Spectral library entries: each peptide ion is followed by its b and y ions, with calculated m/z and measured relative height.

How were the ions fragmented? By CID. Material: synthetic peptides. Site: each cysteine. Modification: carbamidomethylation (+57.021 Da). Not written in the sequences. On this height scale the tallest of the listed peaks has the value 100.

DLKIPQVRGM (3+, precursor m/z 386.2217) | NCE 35
150.058,2(y1)  179.110,1(b3^2)  207.080,1(y2)  229.118,19(b2)  231.628,2(y4^2)  284.179,2(b5^2)  344.184,19(y6^2)  348.208,19(b6^2)  357.213,3(b3)  363.181,11(y3)
397.742,2(b7^2)  400.726,5(y7^2)  462.249,38(y4)  464.773,100(y8^2)  470.297,11(b4)  475.793,2(b8^2)  504.303,4(b9^2)  521.315,3(y9^2)  567.350,2(b5)  590.308,4(y5)
687.361,3(y6)  695.409,3(b6)  800.445,1(y7)

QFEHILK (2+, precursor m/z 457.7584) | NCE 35
147.113,26(y1)  255.674,4(y4^2)  260.197,27(y2)  276.134,25(b2)  320.195,7(y5^2)  328.164,6(b5^2)  373.281,32(y3)  384.706,4(b6^2)  393.729,8(y6^2)  405.177,14(b3)
510.340,35(y4)  542.236,12(b4)  639.382,100(y5)  655.320,23(b5)  768.404,50(b6)  786.451,15(y6)

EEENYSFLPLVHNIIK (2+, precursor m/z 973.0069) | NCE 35
373.281,2(y3)  388.135,1(b3)  467.298,1(y8^2)  487.324,4(y4)  502.178,1(b4)  597.374,1(y10^2)  624.383,17(y5)  640.890,1(y11^2)  665.241,4(b5)  722.422,2(y12^2)
723.451,7(y6)  752.273,2(b6)  779.443,4(y13^2)  786.870,1(b13^2)  836.535,4(y7)  843.412,1(b14^2)  843.964,9(y14^2)  899.342,5(b7)  908.486,5(y15^2)  933.588,100(y8)
1012.426,9(b8)  1046.672,26(y9)  1109.479,1(b9)  1193.740,15(y10)  1222.563,1(b10)  1280.772,24(y11)  1321.631,3(b11)  1443.836,5(y12)  1458.690,3(b12)  1557.879,1(y13)
1572.733,1(b13)  1685.817,2(b14)  1686.921,3(y14)  1798.901,2(b15)

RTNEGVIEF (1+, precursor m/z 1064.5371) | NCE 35
372.199,7(b3)  408.213,2(y3)  501.242,38(b4)  507.281,1(y4)  558.263,5(b5)  657.331,5(b6)  693.345,1(y6)  770.416,13(b7)  807.388,1(y7)  899.458,100(b8)
908.436,1(y8)

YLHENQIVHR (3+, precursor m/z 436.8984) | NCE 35
156.593,3(y2^2)  175.119,11(y1)  206.127,5(y3^2)  262.669,4(y4^2)  272.132,1(b4^2)  277.155,9(b2)  312.178,26(y2)  326.698,2(y5^2)  329.153,3(b5^2)  383.720,7(y6^2)
393.182,23(b6^2)  411.246,100(y3)  414.214,9(b3)  448.241,7(y7^2)  449.725,9(b7^2)  499.259,4(b8^2)  516.770,86(y8^2)  524.330,21(y4)  543.256,3(b4)  567.788,3(b9^2)
573.312,7(y9^2)  652.389,1(y5)  657.299,4(b5)  766.432,4(y6)  785.358,25(b6)  895.474,1(y7)  898.442,4(b7)  997.510,1(b8)

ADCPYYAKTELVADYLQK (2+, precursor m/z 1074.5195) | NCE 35
347.102,2(b3)  388.255,2(y3)  444.155,1(b4)  535.734,1(b9^2)  551.319,17(y4)  590.316,2(y10^2)  600.255,2(b10^2)  607.218,4(b5)  654.364,1(y11^2)  656.798,1(b11^2)
666.346,6(y5)  706.332,5(b12^2)  737.383,15(y6)  741.850,2(b13^2)  770.281,5(b6)  771.414,2(y13^2)  799.364,4(b14^2)  836.451,11(y7)  841.319,9(b7)  852.946,3(y14^2)
880.895,5(b15^2)  901.472,18(y15^2)  937.438,5(b16^2)  949.535,12(y8)  969.413,9(b8)  981.487,100(y16^2)  1001.467,3(b17^2)  1039.001,23(y17^2)  1078.578,2(y9)  1179.626,30(y10)
1199.504,5(b10)  1307.721,17(y11)  1312.588,9(b11)  1378.758,29(y12)  1411.656,18(b12)  1482.693,6(b13)  1541.821,12(y13)  1597.720,23(b14)  1704.884,1(y14)  1760.784,2(b15)
1801.937,3(y15)  1873.868,8(b16)

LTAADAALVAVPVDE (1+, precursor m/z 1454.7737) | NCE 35
459.209,1(y4)  472.240,1(b5)  543.277,1(b6)  558.277,1(y5)  614.314,2(b7)  629.314,1(y6)  727.398,3(b8)  728.383,2(y7)  826.467,19(b9)  841.467,2(y8)
897.504,43(b10)  912.504,1(y9)  983.541,1(y10)  996.572,100(b11)  1093.625,3(b12)  1098.568,1(y11)  1169.605,1(y12)  1192.694,3(b13)  1240.642,1(y13)  1307.721,3(b14)
1341.690,1(y14)

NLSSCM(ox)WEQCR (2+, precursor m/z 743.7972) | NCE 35
228.134,12(b2)  315.166,5(b3)  335.150,23(y2)  402.198,1(b4)  463.186,45(y6^2)  463.208,45(y3)  543.202,9(y7^2)  562.229,3(b5)  586.718,11(y8^2)  592.251,37(y4)
630.234,100(y9^2)  686.776,21(y10^2)  709.264,9(b6)  778.330,33(y5)  895.344,10(b7)  925.365,24(y6)  1024.386,17(b8)  1085.396,30(y7)  1152.445,12(b9)  1172.428,57(y8)
1259.460,76(y9)  1312.475,7(b10)

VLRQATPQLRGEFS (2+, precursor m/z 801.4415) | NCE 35
253.118,6(y2)  369.261,28(b3)  382.161,3(y3)  439.182,8(y4)  467.243,6(y8^2)  497.319,11(b4)  504.303,3(b9^2)  553.285,100(y10^2)  568.357,27(b5)  582.354,50(b10^2)
595.283,14(y5)  610.865,13(b11^2)  617.315,35(y11^2)  669.404,44(b6)  675.386,81(b12^2)  695.365,26(y12^2)  708.367,20(y6)  748.920,56(b13^2)  751.907,8(y13^2)  766.457,12(b7)
836.426,2(y7)  894.516,14(b8)  933.479,67(y8)  1007.600,18(b9)  1034.526,18(y9)  1105.564,30(y10)  1220.722,1(b11)  1233.622,32(y11)

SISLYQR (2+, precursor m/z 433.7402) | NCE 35
175.119,2(y1)  201.123,27(b2)  288.155,3(b3)  290.166,1(y4^2)  303.178,3(y2)  333.682,4(y5^2)  390.224,1(y6^2)  401.239,3(b4)  466.241,14(y3)  564.303,1(b5)
579.325,5(y4)  666.357,100(y5)  692.361,2(b6)  779.441,1(y6)

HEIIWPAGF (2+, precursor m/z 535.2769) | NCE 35
166.086,6(y1)  223.108,18(y2)  247.142,1(b4^2)  267.109,1(b2)  294.145,2(y3)  340.182,1(b5^2)  380.193,1(b3)  388.708,6(b6^2)  391.198,100(y4)  424.227,7(b7^2)
452.737,24(b8^2)  493.277,24(b4)  577.277,21(y5)  679.356,93(b5)  690.361,1(y6)  776.409,2(b6)  803.445,1(y7)  847.446,36(b7)  904.468,16(b8)  932.488,1(y8)

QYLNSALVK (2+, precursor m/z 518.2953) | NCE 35
147.113,8(y1)  215.655,1(y4^2)  246.181,30(y2)  259.171,1(y5^2)  292.129,14(b2)  316.192,1(y6^2)  359.265,23(y3)  372.734,42(y7^2)  405.213,9(b3)  430.302,27(y4)
454.266,4(y8^2)  606.288,1(b5)  631.377,100(y6)  677.325,2(b6)  744.461,52(y7)  790.409,2(b7)  889.478,5(b8)  907.525,2(y8)

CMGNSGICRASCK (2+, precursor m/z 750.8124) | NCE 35
292.078,14(b2)  307.143,21(y2)  349.100,18(b3)  391.176,4(y6^2)  394.175,25(y3)  447.718,9(y7^2)  463.143,22(b4)  465.213,20(y4)  476.229,12(y8^2)  518.710,3(b9^2)
550.175,13(b5)  554.228,10(b10^2)  576.766,9(y10^2)  597.744,13(b11^2)  605.277,100(y11^2)  607.196,18(b6)  621.314,43(y5)  670.797,43(y12^2)  677.760,38(b12^2)  720.280,51(b7)
781.344,81(y6)  880.311,12(b8)  894.428,25(y7)  951.450,86(y8)  1036.412,28(b9)  1038.482,68(y9)  1107.449,44(b10)  1152.525,27(y10)  1194.481,60(b11)  1209.546,71(y11)
1340.587,1(y12)  1354.512,19(b12)

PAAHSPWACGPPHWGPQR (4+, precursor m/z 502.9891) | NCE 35
169.097,2(b2)  175.119,3(y1)  189.100,1(b4^2)  229.130,1(y4^2)  232.616,4(b5^2)  240.134,1(b3)  281.143,2(b6^2)  293.152,1(y7^3)  303.178,1(y2)  322.169,4(y5^2)
325.503,3(y8^3)  344.510,1(y9^3)  374.182,24(b7^2)  377.193,8(b4)  390.699,3(y6^2)  397.854,13(y10^3)  400.230,12(y3)  409.701,22(b8^2)  421.533,7(y11^3)  439.225,4(y7^2)
456.208,17(b13^3)  457.252,23(y4)  464.225,15(b5)  483.560,8(y12^3)  487.751,23(y8^2)  489.716,9(b9^2)  516.262,100(y9^2)  518.227,12(b10^2)  518.235,12(b14^3)  537.242,4(b15^3)
544.921,21(y14^3)  561.278,2(b6)  566.753,2(b11^2)  569.593,1(b16^3)  590.607,5(y15^3)  596.277,67(y10^2)  612.279,2(b17^3)  614.286,12(y16^3)  615.280,4(b12^2)  631.796,59(y11^2)
637.966,19(y17^3)  643.331,27(y5)  683.809,6(b13^2)  724.836,21(y12^2)  747.357,3(b7)  773.362,20(y13^2)  780.390,3(y6)  805.359,1(b15^2)  816.878,4(y14^2)  818.394,6(b8)
877.443,4(y7)  885.408,1(y15^2)  974.495,1(y8)  978.425,1(b9)  1031.517,1(y9)  1035.447,1(b10)  1191.548,1(y10)